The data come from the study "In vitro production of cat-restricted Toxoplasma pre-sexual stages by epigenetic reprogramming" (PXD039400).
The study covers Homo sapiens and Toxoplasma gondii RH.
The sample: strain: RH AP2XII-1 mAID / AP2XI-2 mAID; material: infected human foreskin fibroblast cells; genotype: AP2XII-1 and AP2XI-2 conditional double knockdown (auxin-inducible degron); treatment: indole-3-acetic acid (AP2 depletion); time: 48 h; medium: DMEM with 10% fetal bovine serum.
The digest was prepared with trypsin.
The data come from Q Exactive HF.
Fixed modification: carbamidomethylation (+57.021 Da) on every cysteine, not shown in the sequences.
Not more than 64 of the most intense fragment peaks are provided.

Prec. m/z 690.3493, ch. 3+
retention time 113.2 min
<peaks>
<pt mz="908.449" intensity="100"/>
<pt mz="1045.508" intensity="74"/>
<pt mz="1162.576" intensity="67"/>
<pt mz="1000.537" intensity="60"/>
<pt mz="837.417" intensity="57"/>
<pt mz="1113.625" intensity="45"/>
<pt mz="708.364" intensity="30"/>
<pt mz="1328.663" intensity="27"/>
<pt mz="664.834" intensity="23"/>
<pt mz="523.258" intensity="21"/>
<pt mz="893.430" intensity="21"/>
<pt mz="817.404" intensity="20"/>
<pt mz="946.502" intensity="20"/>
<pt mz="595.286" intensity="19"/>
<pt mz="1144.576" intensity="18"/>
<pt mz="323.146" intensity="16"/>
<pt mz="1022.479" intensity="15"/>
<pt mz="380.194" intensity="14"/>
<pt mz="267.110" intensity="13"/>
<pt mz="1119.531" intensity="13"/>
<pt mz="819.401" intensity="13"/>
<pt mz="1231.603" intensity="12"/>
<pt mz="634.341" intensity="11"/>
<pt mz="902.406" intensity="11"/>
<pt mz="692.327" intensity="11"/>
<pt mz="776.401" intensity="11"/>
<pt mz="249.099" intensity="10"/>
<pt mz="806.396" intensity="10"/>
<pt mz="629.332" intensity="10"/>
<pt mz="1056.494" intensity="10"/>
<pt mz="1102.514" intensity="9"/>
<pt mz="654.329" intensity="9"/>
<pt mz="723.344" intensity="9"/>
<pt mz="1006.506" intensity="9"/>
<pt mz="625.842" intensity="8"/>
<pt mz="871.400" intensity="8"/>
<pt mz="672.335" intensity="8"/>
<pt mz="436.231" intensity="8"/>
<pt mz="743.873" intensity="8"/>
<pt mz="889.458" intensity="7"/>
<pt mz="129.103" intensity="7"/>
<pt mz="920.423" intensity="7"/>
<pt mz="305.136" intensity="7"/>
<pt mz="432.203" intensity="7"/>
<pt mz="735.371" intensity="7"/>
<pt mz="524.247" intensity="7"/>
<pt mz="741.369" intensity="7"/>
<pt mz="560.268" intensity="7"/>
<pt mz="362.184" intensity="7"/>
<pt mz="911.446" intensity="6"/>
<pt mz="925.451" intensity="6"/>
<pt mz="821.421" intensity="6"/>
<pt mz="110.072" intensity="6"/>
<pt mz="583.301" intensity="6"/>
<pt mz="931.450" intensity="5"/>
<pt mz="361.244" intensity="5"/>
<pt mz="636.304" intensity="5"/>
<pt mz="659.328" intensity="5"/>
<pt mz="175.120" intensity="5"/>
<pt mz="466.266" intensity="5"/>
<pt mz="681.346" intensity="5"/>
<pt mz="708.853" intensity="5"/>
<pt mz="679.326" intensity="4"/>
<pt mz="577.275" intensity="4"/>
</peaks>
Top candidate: ANHLFASPSVHAEIAFSDR (99%)
Modified residues: none
Calculated monoisotopic mass: 2068.0126 Da
Explained intensity: 51%
Backbone bonds with an ion: 13 of 18
Protein: aconitate hydratase (BN1205_067770, B9Q836)
Measured neutral mass: 2068.026 Da
Residues the ladder does not order: A1-H3, A6-S7, F16-D18
Assignments:
110.072,immonium H
175.120,y1
305.136,b3-18
323.146,b3
362.184,b7-18^2
436.231,b4
523.258,y9^2
524.247,y4
577.275,y5-18
583.301,b5
595.286,y5
664.834,y12^2
672.335,b13-18^2
708.364,y6
741.369,b7
743.873,y14^2
817.404,y15^2
819.401,y7-18
837.417,y7
908.449,y8
925.451,b9
1006.506,b10-18
1045.508,y9
1144.576,y10
1231.603,y11
1328.663,y12
Apparently also in the isolation window: EHLYFETVTIK, charge 2, m/z 690.37; its peaks: b2 267.110, y3 361.244, b3 380.194, y8 1000.537, y9 1113.625